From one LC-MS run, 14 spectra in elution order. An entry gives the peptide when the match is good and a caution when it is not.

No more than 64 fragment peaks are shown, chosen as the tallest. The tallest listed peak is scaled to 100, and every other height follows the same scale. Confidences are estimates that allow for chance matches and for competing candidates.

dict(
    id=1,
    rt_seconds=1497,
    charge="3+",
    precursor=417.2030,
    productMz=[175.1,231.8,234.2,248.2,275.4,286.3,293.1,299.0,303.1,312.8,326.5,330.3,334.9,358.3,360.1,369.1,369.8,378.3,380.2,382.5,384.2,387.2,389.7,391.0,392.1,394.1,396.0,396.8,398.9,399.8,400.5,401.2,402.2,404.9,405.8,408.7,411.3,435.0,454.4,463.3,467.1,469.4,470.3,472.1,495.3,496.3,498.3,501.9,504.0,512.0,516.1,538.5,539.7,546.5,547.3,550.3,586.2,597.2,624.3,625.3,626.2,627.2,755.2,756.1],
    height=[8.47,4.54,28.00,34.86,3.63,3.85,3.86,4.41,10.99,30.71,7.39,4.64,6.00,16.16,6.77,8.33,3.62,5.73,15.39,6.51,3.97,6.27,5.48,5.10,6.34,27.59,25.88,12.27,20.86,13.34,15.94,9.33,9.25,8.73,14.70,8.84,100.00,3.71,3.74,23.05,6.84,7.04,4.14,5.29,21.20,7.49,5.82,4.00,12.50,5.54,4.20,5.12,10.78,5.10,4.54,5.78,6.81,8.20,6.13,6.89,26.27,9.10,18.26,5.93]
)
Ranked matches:
1. (tmt)-GAHEYC(cam)QR, 85%
Fragment assignments: 175.1 = y1, 248.2 = b3^2, 303.1 = y2, 312.8 = b4^2, 330.3 = a2, 358.3 = b2, 378.3 = y5^2, 394.1 = b5^2, 411.3 = parent-H2O^3, 463.3 = y3, 495.3 = b3, 496.3 = b3 iso1, 624.3 = b4, 626.2 = y4, 627.2 = y4 iso1, 755.2 = y5, 756.1 = y5 iso1

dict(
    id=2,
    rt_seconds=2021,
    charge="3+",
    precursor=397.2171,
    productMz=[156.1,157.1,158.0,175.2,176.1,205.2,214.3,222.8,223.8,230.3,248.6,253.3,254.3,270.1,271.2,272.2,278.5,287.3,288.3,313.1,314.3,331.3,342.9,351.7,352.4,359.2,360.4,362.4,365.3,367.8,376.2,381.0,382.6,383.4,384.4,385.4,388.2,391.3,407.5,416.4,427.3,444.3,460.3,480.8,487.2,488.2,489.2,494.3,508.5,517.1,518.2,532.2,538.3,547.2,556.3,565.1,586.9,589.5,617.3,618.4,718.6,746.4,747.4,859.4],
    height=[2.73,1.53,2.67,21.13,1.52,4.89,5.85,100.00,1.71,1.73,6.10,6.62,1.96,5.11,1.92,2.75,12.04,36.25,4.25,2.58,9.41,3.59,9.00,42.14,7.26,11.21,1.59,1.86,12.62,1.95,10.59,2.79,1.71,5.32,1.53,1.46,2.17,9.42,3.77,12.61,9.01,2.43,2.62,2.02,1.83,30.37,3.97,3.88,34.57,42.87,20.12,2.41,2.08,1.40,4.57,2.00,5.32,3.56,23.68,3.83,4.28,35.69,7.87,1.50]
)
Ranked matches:
1. (tmt)-EEEERLR, 95%
Fragment assignments: 175.2 = y1, 222.8 = y3^2, 287.3 = y4^2, 331.3 = a1, 342.9 = y5-H2O^2, 351.7 = y5^2, 359.2 = b1, 360.4 = b1 iso1, 391.3 = parent-H2O^3, 416.4 = y6^2, 427.3 = y3-NH3, 444.3 = y3, 460.3 = a2, 488.2 = b2, 489.2 = b2 iso1, 508.5 = b6^2, 617.3 = b3, 618.4 = b3 iso1, 746.4 = b4, 747.4 = b4 iso1

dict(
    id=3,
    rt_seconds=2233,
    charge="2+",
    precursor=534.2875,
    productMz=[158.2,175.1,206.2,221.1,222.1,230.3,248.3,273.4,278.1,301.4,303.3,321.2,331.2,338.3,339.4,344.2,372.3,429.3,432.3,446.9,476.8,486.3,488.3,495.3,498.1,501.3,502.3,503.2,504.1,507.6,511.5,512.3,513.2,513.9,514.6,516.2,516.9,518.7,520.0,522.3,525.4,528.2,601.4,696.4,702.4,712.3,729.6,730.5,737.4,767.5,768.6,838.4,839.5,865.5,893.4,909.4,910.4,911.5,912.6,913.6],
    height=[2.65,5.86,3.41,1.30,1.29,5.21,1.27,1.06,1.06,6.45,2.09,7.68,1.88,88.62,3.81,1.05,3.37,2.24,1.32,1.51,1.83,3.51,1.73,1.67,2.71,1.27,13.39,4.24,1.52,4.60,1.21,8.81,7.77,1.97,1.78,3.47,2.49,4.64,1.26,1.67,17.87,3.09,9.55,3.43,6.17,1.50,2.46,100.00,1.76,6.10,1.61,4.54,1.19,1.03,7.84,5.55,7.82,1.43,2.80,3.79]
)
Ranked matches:
1. (tmt)-AAGTAEYR, 70%
Fragment assignments: 158.2 = y1-NH3, 175.1 = y1, 301.4 = b1, 321.2 = y2-NH3, 338.3 = y2, 372.3 = b2, 429.3 = b3, 502.3 = a4, 512.3 = b4-H2O, 525.4 = parent-H2O^2, 601.4 = b5, 696.4 = y6, 730.5 = b6, 767.5 = y7, 768.6 = y7 iso1, 893.4 = b7

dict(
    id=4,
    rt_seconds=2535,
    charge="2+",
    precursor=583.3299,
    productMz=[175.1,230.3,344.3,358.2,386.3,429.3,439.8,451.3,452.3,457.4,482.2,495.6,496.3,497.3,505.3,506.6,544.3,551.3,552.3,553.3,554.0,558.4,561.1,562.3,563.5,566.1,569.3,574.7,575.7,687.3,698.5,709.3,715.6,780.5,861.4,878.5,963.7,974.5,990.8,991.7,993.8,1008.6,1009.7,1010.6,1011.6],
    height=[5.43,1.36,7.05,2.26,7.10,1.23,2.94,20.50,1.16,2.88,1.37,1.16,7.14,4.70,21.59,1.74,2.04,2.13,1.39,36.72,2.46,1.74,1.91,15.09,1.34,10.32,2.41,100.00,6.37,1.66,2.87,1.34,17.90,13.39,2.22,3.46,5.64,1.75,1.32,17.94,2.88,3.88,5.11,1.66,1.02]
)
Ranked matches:
1. (tmt)-DVRDYLR, 45%
Fragment assignments: 175.1 = y1, 358.2 = b4^2, 439.8 = b5^2, 451.3 = y3, 452.3 = y3 iso1, 496.3 = b6^2, 566.1 = y4, 574.7 = parent-H2O^2, 698.5 = b4-NH3, 715.6 = b4, 861.4 = b5-NH3, 878.5 = b5, 963.7 = a6, 991.7 = b6

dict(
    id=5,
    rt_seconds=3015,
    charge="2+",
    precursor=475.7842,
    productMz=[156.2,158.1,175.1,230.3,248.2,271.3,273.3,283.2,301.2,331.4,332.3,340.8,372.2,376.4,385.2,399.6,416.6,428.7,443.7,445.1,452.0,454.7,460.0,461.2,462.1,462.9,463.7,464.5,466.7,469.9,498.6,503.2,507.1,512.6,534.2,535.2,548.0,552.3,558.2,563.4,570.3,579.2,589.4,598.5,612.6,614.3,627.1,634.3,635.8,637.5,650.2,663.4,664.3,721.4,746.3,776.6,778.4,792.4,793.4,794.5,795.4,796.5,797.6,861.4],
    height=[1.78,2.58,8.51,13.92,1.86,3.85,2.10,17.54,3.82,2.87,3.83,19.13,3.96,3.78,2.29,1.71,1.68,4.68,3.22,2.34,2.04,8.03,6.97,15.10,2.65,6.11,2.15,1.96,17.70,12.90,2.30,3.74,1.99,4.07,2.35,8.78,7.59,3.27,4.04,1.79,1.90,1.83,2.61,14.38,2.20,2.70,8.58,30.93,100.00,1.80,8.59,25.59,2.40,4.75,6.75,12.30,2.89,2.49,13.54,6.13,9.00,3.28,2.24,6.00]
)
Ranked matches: unidentified

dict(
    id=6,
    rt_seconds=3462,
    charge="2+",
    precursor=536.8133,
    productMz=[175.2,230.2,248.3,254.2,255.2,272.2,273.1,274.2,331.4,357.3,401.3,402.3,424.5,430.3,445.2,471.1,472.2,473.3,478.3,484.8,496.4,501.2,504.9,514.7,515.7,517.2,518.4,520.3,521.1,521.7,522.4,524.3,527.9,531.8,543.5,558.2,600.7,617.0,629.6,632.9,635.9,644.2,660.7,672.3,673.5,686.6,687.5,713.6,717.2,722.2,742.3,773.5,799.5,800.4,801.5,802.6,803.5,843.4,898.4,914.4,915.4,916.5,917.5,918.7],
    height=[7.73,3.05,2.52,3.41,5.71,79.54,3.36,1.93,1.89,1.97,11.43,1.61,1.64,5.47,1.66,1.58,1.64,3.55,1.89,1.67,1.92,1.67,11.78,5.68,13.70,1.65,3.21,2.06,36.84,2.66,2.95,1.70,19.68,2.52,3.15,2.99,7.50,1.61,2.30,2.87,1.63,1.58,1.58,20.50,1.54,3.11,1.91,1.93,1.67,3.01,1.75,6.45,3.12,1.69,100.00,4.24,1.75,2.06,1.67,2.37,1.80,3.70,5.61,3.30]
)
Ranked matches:
1. (tmt)-TVIEEPR, 85%
Fragment assignments: 175.2 = y1, 254.2 = y2-H2O, 255.2 = y2-NH3, 272.2 = y2, 401.3 = y3, 430.3 = b2, 527.9 = parent-H2O^2, 543.5 = b3, 672.3 = b4, 673.5 = b4 iso1, 773.5 = a5, 801.5 = b5, 802.6 = b5 iso1

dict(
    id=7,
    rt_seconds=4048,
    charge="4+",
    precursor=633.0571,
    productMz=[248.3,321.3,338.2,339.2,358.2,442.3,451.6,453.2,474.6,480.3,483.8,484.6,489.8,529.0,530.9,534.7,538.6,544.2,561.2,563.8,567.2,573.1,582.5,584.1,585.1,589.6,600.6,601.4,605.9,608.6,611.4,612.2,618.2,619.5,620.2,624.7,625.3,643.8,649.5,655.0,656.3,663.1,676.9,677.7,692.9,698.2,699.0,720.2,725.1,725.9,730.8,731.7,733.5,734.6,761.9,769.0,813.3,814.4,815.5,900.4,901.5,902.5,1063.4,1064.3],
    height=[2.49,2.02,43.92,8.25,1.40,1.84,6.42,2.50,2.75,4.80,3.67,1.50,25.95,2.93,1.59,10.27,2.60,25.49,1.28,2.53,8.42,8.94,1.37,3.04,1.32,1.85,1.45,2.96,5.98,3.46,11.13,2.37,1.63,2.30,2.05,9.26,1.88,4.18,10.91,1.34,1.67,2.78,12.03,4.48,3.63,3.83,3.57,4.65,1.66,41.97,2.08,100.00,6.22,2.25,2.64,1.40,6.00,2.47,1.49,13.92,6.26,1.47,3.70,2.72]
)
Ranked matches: not identified

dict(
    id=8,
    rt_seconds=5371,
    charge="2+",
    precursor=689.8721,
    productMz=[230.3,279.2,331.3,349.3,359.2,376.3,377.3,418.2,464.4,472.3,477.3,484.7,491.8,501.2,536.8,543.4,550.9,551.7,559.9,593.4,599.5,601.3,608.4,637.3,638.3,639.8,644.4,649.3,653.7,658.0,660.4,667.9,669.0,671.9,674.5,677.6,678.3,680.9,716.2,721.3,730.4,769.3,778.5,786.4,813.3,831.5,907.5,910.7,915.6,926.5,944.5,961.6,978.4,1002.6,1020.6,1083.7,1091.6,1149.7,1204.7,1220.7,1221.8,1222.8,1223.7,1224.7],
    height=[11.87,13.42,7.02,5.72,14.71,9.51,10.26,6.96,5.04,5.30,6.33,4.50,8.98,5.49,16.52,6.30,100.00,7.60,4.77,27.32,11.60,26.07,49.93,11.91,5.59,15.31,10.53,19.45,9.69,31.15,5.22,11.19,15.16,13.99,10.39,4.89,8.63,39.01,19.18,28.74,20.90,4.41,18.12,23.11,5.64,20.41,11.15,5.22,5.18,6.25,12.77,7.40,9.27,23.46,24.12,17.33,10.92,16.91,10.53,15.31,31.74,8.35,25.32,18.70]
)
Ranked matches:
1. (tmt)-FSEQPC(cam)ILR, 95%
Fragment assignments: 349.3 = a1, 377.3 = b1, 464.4 = b2, 543.4 = y4-H2O, 593.4 = b3, 680.9 = parent-H2O^2, 721.3 = b4, 786.4 = y6, 915.6 = y7, 961.6 = b6-NH3, 978.4 = b6, 1002.6 = y8, 1091.6 = b7, 1204.7 = b8

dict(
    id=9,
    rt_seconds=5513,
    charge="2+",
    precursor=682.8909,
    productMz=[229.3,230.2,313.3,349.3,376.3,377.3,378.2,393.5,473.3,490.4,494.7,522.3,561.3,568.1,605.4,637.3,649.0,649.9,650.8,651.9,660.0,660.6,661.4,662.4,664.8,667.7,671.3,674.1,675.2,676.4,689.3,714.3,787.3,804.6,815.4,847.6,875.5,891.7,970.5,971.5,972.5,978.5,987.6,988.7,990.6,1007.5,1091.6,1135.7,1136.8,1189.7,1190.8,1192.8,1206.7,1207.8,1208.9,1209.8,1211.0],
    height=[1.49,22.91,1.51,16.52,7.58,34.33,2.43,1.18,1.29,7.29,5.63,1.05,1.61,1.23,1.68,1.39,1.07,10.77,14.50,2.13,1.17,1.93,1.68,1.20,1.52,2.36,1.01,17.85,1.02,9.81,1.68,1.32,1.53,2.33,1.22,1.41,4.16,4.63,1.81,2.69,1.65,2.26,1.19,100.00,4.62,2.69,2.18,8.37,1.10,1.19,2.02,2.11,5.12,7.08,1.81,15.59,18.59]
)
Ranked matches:
1. (tmt)-FPSQWNK(tmt), 98%
Fragment assignments: 349.3 = a1, 376.3 = y1, 377.3 = b1, 378.2 = b1 iso1, 490.4 = y2, 494.7 = y6^2, 674.1 = parent-H2O^2, 676.4 = y3, 804.6 = y4, 875.5 = b5, 891.7 = y5, 988.7 = y6

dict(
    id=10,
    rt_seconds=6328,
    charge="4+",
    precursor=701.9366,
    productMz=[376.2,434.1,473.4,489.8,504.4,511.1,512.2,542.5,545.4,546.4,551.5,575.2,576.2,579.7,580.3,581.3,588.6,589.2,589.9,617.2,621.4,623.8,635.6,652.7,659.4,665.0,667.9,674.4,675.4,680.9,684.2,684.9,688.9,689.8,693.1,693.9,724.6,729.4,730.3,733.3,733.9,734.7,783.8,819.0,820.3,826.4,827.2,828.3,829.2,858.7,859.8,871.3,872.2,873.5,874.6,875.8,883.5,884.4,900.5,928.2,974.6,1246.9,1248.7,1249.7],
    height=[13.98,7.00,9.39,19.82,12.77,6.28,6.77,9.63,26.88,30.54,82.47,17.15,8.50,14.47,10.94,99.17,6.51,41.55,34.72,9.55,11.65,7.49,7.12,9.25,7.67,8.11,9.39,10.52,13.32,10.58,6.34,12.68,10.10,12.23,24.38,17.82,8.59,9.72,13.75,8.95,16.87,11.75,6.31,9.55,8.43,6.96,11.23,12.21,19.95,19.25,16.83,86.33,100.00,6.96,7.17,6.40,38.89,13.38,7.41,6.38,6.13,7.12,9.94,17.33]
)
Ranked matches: none found

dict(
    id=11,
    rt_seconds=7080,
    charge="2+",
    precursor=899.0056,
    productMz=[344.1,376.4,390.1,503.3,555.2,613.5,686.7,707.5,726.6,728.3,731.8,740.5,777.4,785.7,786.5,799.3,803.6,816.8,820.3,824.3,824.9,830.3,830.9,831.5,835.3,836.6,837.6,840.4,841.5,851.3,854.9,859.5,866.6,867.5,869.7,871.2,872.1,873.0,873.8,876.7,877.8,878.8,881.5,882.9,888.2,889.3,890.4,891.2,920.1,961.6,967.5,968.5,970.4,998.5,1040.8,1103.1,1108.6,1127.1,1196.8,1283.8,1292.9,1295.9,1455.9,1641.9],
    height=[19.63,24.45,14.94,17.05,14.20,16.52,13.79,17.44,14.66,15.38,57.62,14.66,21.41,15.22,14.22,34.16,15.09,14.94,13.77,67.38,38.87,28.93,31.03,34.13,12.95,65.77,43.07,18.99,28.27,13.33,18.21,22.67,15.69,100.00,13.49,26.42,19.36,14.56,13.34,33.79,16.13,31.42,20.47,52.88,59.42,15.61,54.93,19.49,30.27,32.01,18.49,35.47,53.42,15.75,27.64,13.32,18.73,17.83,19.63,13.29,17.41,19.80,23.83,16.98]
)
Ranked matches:
1. (tmt)-C(cam)IVEVMPYTVK(tmt), 45%
Fragment assignments: 376.4 = y1, 390.1 = b1, 503.3 = b2, 731.8 = b4, 836.6 = y5, 837.6 = y5 iso1, 890.4 = parent-H2O^2, 961.6 = b6, 967.5 = y6

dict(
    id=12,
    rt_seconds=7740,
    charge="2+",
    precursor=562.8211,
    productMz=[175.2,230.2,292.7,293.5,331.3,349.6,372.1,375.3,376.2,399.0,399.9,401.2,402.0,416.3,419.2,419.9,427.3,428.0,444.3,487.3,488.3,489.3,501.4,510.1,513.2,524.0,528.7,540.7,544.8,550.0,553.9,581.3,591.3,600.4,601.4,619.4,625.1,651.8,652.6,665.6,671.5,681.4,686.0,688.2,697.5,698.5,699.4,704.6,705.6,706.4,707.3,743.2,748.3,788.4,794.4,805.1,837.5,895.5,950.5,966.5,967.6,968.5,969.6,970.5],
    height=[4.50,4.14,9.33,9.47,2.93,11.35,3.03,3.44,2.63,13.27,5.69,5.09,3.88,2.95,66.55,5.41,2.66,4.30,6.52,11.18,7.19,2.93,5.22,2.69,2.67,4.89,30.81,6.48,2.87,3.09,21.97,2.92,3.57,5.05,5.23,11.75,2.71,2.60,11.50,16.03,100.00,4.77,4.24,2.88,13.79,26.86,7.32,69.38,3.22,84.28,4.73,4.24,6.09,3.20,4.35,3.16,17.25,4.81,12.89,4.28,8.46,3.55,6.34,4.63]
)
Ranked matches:
1. (tmt)-TIFDMLR, 85%
Fragment assignments: 175.2 = y1, 331.3 = b1, 416.3 = a2, 419.2 = y3, 444.3 = b2, 553.9 = parent-H2O^2, 591.3 = b3, 681.4 = y5, 706.4 = b4, 707.3 = b4 iso1, 794.4 = y6, 837.5 = b5, 950.5 = b6

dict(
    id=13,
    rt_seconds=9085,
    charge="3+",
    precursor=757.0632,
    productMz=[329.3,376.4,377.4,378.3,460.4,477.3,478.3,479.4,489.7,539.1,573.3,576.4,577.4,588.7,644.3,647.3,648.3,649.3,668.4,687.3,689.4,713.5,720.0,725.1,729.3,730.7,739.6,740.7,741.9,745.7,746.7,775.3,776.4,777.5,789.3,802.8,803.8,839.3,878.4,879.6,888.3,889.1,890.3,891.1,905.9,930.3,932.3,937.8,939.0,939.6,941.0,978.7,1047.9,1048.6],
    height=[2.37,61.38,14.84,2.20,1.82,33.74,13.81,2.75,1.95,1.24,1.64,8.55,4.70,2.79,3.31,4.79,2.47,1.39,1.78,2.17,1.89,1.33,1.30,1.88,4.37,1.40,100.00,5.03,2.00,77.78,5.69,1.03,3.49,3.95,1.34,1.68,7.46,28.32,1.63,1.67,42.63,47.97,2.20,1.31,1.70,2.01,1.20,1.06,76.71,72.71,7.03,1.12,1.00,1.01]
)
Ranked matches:
1. (tmt)-TPVVLC(cam)EFSEGTFLDVAR, 80%
Fragment assignments: 687.3 = b10-H2O^2, 739.6 = b5, 740.7 = b5 iso1

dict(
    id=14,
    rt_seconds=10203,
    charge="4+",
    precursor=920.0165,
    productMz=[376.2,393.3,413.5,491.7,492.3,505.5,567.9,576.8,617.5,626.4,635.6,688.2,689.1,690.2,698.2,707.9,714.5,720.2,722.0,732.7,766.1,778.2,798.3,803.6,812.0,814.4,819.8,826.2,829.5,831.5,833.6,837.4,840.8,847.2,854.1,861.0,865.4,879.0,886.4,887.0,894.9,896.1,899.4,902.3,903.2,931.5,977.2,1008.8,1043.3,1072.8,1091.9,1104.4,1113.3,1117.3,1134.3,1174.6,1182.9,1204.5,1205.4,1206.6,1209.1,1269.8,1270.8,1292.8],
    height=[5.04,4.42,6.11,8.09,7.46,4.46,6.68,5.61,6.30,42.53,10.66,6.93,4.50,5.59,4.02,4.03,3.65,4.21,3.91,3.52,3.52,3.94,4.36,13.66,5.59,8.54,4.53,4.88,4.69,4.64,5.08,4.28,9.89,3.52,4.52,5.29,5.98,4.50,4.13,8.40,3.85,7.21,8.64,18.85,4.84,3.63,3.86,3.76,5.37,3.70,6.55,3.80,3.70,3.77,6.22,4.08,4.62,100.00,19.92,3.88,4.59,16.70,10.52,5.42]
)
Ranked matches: not identified

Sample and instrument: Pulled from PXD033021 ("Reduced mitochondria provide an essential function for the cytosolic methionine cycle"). Biological source: Paratrimastix pyriformis. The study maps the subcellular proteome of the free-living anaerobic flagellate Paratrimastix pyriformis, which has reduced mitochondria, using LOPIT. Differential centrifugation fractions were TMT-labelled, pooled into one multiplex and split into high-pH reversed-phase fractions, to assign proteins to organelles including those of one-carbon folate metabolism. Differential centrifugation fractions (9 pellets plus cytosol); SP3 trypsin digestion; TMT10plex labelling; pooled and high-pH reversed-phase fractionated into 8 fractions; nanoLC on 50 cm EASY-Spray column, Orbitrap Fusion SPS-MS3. The proteins were cleaved with trypsin. Acquired on Orbitrap Fusion with CID. Expect fragment mass errors of up to 0.5 m/z.